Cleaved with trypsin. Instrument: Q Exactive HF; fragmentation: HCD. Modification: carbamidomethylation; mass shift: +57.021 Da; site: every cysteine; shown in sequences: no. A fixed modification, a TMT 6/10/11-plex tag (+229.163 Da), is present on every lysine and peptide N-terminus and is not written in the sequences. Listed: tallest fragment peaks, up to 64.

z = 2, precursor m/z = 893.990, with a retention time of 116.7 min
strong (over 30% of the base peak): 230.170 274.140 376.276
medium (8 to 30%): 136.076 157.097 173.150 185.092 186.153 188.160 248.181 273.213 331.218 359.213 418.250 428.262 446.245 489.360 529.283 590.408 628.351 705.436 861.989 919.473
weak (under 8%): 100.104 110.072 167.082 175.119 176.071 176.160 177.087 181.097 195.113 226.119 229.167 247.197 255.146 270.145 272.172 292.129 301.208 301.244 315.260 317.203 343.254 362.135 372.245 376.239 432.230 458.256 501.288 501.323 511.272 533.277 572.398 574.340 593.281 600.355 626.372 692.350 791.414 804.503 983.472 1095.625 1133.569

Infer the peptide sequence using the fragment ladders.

The neutral mass of the precursor (m/z 893.990, 2+) is 1785.965 Da.

The y ladder begins at 19.018 (water plus a proton) and is read from the C-terminus:
y1 376.276: +357.258 = K(+229.16)
y2 489.360: +113.084 = L/I
y3 590.408: +101.048 = T
y4 705.436: +115.028 = D
y5 804.503: +99.067 = V
y7 1095.625: +291.122 = a gap that fits Q + Y (order open)
Intact peptide (MH+) less the final y ion: 691.35 = a stretch of undetermined residues

From the N-terminus, the b series, with one proton (1.007) as its origin:
b1 359.213: +358.206 = E with the terminal +229.16
b2 446.245: +87.032 = S
b3 593.281: +147.036 = M(+15.99)
b4 692.350: +99.069 = V
b6 983.472: +291.122 = a gap that fits Q + Y (order open)

Sequence with mass gaps: ESM[Oxidation]V{291.122}VDTLK. Mass does not tell L from I, so L stands for either.

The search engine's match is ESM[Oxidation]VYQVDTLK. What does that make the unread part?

291.122 Da is YQ, whose residues add up to 291.122.
Peptide mass: 1785.959 Da (calculated).

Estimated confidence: near certain
Interpreted peaks: 136.076 is Y immonium, 230.170 is tag ion, 331.218 is a1, 359.213 is b1, 376.276 is y1, 418.250 is a2, 446.245 is b2, 489.360 is y2, 529.283 is b3-CH4SO, 572.398 is y3-H2O, 590.408 is y3, 593.281 is b3, 628.351 is b4-CH4SO, 692.350 is b4, 705.436 is y4, 791.414 is b5-CH4SO, 804.503 is y5, 861.989 is parent-CH4SO^2, 919.473 is b6-CH4SO, 983.472 is b6, 1095.625 is y7, 1133.569 is b8-CH4SO